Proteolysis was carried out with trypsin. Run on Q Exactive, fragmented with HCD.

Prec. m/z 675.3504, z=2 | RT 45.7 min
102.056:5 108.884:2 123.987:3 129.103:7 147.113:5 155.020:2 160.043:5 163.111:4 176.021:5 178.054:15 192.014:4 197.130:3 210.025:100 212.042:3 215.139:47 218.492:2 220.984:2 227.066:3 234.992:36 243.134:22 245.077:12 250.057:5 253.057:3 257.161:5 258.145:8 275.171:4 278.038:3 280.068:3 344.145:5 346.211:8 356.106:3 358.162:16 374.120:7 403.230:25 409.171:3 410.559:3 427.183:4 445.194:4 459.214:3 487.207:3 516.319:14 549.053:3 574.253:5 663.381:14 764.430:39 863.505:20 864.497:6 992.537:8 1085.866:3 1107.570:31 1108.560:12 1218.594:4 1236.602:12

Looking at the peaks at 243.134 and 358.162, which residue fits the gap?
Measured gap 115.028 versus residue mass 115.027: a match to aspartate (D).

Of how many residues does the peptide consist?
12 residues long.

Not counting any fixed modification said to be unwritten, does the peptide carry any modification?
Negative.

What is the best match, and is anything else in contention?
* IEDEVTFLGAQK [very strong, 99%]

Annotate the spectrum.
102.056 immonium E, 129.103 y1-H2O, 147.113 y1, 215.139 a2, 227.066 internal ED-H2O, 243.134 b2, 245.077 internal ED, 257.161 y2-H2O, 258.145 y2-NH3, 275.171 y2, 344.145 internal DEV, 346.211 y3, 356.106 internal EDE-H2O, 358.162 b3, 374.120 internal EDE, 403.230 y4, 445.194 internal DEVT, 487.207 b4, 516.319 y5, 663.381 y6, 764.430 y7, 863.505 y8, 992.537 y9, 1107.570 y10, 1218.594 y11-H2O, 1236.602 y11

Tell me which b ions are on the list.
b2, b3 and b4.

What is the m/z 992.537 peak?
The peak at m/z 992.537 comes from y9, that is, the last 9 residues (EVTFLGAQK), charge 1+.

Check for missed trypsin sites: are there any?
None were missed.

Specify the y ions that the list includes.
y1, y2, y3, y4, y5, y6, y7, y8, y9, y10 and y11.